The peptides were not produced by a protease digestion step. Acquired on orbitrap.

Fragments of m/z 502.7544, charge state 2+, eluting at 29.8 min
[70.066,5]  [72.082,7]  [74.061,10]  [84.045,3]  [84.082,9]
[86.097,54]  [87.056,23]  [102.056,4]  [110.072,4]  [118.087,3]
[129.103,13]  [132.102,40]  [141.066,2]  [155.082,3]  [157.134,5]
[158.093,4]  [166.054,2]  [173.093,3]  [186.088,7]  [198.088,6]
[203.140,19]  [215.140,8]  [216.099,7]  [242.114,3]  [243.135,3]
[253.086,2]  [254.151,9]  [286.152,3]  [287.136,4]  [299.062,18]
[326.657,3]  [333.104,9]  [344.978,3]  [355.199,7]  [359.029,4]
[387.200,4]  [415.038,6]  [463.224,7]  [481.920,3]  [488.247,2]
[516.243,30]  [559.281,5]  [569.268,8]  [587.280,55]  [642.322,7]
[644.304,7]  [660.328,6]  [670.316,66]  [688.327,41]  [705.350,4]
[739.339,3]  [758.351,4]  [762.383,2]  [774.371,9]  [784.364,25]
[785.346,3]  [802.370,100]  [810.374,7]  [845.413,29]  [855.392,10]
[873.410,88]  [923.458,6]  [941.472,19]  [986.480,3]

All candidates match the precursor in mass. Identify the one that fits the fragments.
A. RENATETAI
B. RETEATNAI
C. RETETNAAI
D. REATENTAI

RETEATNAI (B). For the b and y ions, the match counts are 5 for A, 9 for B, 7 for C and 6 for D.

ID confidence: firm
Matched peaks: 132.10 [y1 +I], 203.14 [y2 +A], 286.15 [b2 +RE], 387.20 [b3 +T], 516.24 [b4 +E], 587.28 [b5 +A], 688.33 [b6 +T], 802.37 [b7 +N], 873.41 [b8 +A], 569.27 [b5-H2O], 670.32 [b6-H2O], 784.36 [b7-H2O], 785.35 [b7-NH3], 855.39 [b8-H2O], 488.25 [a4], 845.41 [a8], 155.08 [AT-H2O internal], 158.09 [NA-CO internal], 173.09 [AT internal], 186.09 [NA internal], 198.09 [TN-H2O internal], 216.10 [TN internal], 287.14 [ATN internal], 74.06 [imm. T], 84.05 [imm. E-H2O], 86.10 [imm. L/I], 87.06 [imm. N], 102.06 [imm. E]